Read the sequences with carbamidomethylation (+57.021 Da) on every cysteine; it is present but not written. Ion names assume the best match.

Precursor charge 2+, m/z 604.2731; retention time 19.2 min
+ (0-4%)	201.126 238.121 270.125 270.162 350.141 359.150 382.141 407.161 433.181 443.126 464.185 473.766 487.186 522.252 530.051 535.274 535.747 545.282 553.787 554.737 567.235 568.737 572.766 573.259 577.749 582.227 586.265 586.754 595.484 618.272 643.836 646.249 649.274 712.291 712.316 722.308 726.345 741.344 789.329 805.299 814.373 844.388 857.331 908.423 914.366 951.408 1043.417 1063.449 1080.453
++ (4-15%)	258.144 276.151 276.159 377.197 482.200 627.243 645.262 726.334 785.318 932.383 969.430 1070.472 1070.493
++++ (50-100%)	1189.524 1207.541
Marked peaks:
y2 +EK 276.159
y3 +T 377.197
y5 +YW 726.345
y7 +QD 969.430
y8 +T 1070.472
y8++ 535.747
b4 482.200
b5 +Y 645.262
b7 +WT 932.383
y2-H2O 258.144
y4-H2O 545.282
y7-H2O 951.408
b3-NH3 350.141
b4-H2O 464.185
b5-H2O 627.243
b7-H2O 914.366
b8-H2O 1043.417
precursor 1207.541
Potential peptides: {"HTQDYWTEK": "99%"}
Mods: none | Chemical formula: C54H74N14O18 | Calculated mass: 1206.5306 Da | Error: +0.9 ppm | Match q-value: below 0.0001 | Species: Caulobacter vibrioides | Precursor neutral mass: 1206.532 Da | Order not fixed by the main ion series: Q3-D4, E8-K9

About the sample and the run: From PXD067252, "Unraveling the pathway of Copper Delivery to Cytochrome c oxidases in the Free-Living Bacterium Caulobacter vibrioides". The sample was obtained from Caulobacter vibrioides NA1000. Conditions of this sample: strain: NA1000; material: whole cells. Proteins were digested with trypsin. Instrument used: timsTOF Pro.